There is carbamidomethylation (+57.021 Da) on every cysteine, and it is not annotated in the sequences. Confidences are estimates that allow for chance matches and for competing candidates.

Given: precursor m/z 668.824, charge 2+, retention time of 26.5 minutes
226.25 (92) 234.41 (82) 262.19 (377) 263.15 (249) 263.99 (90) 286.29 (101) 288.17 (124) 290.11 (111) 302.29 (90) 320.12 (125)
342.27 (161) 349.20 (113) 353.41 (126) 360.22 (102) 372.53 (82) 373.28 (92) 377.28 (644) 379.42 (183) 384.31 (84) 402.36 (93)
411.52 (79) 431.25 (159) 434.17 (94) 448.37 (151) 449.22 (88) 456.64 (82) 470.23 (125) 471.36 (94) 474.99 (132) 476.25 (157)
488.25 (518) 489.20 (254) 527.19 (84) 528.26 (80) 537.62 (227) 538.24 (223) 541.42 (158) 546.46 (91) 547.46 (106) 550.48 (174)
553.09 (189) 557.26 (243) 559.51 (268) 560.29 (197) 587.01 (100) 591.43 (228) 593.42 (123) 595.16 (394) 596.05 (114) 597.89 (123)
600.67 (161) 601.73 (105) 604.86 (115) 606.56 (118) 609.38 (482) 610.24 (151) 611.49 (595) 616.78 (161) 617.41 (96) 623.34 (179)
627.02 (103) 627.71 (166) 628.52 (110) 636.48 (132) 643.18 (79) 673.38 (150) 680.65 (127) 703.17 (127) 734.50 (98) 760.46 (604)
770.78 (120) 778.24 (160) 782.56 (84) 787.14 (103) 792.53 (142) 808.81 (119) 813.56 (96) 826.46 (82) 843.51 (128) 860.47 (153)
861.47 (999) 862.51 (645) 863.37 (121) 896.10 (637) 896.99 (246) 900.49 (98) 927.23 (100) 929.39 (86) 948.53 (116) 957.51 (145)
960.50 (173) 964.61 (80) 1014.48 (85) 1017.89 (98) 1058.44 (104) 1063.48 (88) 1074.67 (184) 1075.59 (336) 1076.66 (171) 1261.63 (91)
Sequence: DFGGVTSGKPEDK [high]
Molecular formula: C57H89N15O22
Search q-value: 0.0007
Measured neutral mass: 1335.633 Da
Order taken from the database: G8-K9, P10-E11, D12-K13
Fragment assignments: 262.19 = y2+ | 263.15 = b2+ | 320.12 = b3+ | 349.20 = a4+ | 377.28 = b4+ | 431.25 = y8++ | 476.25 = b5+ | 488.25 = y4+ | 611.49 = y12++ | 673.38 = y6+ | 760.46 = y7+ | 843.51 = y8-H2O+ | 861.47 = y8+ | 862.51 = y8+ M+1 | 960.50 = y9+ | 1074.67 = y11+ | 1075.59 = b11+ | 1076.66 = b11+ M+1

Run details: The sample comes from Sus scrofa domesticus. Sample details: strain: Pietrain; material: epididymal spermatozoa; health: mature fertile; fraction: gel band 19; extract: SDS extraction, SDS-PAGE in-gel tryptic digest. Enzymatic digestion was performed using trypsin. MS/MS on LTQ Orbitrap Velos, fragmentation by CID. Fragments were measured at unit resolution, so match them within 0.5 m/z.